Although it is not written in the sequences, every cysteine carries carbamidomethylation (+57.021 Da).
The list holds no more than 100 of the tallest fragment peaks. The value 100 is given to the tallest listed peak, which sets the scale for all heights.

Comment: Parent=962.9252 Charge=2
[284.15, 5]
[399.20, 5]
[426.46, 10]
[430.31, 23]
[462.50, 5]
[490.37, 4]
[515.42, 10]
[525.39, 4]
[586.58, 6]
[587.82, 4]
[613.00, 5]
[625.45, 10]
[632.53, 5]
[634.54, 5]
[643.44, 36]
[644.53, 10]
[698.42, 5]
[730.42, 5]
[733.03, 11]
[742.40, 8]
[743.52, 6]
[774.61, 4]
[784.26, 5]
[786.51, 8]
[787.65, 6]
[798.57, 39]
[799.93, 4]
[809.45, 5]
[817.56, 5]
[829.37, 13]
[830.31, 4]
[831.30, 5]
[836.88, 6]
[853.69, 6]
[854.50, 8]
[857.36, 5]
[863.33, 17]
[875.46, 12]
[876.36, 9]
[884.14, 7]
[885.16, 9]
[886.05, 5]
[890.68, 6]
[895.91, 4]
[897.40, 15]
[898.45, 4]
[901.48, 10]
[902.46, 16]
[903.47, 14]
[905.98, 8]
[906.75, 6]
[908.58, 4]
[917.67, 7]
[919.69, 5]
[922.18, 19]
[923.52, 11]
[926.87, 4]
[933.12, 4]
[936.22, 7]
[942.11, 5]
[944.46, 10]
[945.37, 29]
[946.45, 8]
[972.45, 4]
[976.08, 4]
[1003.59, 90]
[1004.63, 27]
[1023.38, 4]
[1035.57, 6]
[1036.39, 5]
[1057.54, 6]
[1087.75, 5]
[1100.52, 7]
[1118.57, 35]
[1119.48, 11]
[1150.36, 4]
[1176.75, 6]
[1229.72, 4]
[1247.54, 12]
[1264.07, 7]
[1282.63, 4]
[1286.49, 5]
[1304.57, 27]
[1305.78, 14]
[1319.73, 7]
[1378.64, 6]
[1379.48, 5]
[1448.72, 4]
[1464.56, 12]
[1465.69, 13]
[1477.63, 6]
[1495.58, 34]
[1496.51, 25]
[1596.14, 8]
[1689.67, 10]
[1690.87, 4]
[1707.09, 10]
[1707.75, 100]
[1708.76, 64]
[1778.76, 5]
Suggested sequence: LSEMCWDTCVGRPDAK
P(correct): 0.99
Alternatives: n/a
Modifications: only the fixed ones | Chemical formula: C79H125N23O27S3 | Monoisotopic mass: 1923.8277 Da | Error: +4.2 ppm | Bond coverage: 12 of 15 | Neutral mass: 1923.836 Da
Assignments: y4 at 430.31 | y6-H2O at 625.45 | y6 at 643.44 | y6 isotope at 644.53 | y12 2+ at 733.03 | y7 at 742.40 | y13 2+ at 798.57 | y14 2+ at 863.33 | y15-H2O 2+ at 897.40 | y8 at 902.46 | b7 at 922.18 | y9 at 1003.59 | y9 isotope at 1004.63 | b8 at 1023.38 | y10-H2O at 1100.52 | y10 at 1118.57 | y10 isotope at 1119.48 | b10 at 1282.63 | y11 at 1304.57 | y12 at 1464.56 | y12 isotope at 1465.69 | b12-H2O at 1477.63 | b12 at 1495.58 | b12 isotope at 1496.51 | b14-H2O at 1689.67 | b14-H2O isotope at 1690.87 | b14 at 1707.75 | b14 isotope at 1708.76 | b15 at 1778.76

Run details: Recorded for this sample: organism: Thraustochytrium sp; strain: ATCC 26185; material: cells; treatment: NaCl 0 g/L. Cleaved with trypsin. Fragmentation was carried out by CID. MS2 resolution: low (0.5 m/z tolerance).